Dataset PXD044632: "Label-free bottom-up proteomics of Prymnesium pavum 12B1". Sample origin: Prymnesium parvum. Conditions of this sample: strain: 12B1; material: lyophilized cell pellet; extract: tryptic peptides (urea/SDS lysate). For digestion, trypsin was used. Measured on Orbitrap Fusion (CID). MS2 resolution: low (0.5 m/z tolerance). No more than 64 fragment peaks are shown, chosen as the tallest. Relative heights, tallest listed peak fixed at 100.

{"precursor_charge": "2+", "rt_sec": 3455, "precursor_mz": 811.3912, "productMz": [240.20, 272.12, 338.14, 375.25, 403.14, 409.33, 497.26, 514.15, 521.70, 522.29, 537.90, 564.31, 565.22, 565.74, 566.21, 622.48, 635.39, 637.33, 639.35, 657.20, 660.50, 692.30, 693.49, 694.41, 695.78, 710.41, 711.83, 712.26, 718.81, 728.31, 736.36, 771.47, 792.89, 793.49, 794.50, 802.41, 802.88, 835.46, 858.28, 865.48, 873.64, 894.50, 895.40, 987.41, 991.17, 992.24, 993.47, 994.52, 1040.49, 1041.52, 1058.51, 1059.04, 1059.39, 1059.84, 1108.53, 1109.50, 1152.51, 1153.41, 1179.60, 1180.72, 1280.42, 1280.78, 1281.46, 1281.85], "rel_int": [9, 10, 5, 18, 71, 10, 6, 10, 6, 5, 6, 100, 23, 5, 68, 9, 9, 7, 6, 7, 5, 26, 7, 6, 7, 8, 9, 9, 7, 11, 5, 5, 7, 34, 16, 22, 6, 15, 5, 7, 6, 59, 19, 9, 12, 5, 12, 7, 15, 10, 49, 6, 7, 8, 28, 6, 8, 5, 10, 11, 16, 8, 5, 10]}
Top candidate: GQGVTADVTTGAPEYR (99%)
PTMs: none | Molecular formula: C68H108N20O26 | Calculated monoisotopic mass: 1620.7744 Da | Precursor error: -4.0 ppm | Intensity explained: 54% | Bonds covered: 11 of 15 | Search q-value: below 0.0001 | Protein match: Ciliary microtubule inner protein 2A-C-like domain-containing protein (AB1Y20_014570, A0AB34IDA3) | Protein positions: 87-102 | Residues the ladder does not order: G1-Q2, G3-V4, P13-E14, Y15-R16
Fragment annotation:
* 338.14 = y(2)
* 564.31 = y(4)
* 635.39 = y(5)
* 692.30 = y(6)
* 793.49 = y(7)
* 894.50 = y(8)
* 993.47 = y(9)
* 1108.53 = y(10)
* 1179.60 = y(11)
* 1280.78 = y(12)
* 718.81 = y(14) 2+
* 514.15 = b(6)
* 728.31 = b(8)
* 987.41 = b(11)
* 1058.51 = b(12)
* 497.26 = b(6)-NH3
* 710.41 = b(8)-H2O
* 1040.49 = b(12)-H2O
* 802.41 = prec-H2O 2+
* 565.22 = y(4) M+1
* 693.49 = y(6) M+1
* 794.50 = y(7) M+1
* 895.40 = y(8) M+1
* 994.52 = y(9) M+1
* 1109.50 = y(10) M+1